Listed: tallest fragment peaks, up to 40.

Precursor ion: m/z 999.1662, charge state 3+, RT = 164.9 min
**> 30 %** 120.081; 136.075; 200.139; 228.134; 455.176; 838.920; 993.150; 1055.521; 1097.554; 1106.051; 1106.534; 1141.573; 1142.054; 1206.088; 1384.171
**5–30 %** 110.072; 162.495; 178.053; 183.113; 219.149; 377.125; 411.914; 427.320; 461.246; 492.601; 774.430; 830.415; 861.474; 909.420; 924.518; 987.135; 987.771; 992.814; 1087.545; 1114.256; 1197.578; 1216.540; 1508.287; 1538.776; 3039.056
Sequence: QVEDLQATFSSIHSFQDLSSSILAQSR selected as M+1
Conf.: highly likely, 90%
Intensity explained: 51%; Backbone bonds with an ion: 7 of 26; Precursor neutral mass: 2994.477 Da (M+1 peak)
Peak annotations:
1141.57  y21^2
455.18  b4-17
993.15  prec-17^3
200.14  a2
1055.52  y19^2
120.08  imm F
1384.17  y25^2
1106.05  y20^2
228.13  b2
1097.55  y20-17^2
861.47  y8
1538.78  y14
992.81  prec-18^3
461.25  y4
110.07  imm H

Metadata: Species of origin: Homo sapiens. Experimental condition: material: UPS1 protein standard spike-in; dose: 100 fmol UPS1; method: Q Exactive shotgun LC-MS/MS. The protein sample was treated with trypsin for digestion. Fragmentation | HCD.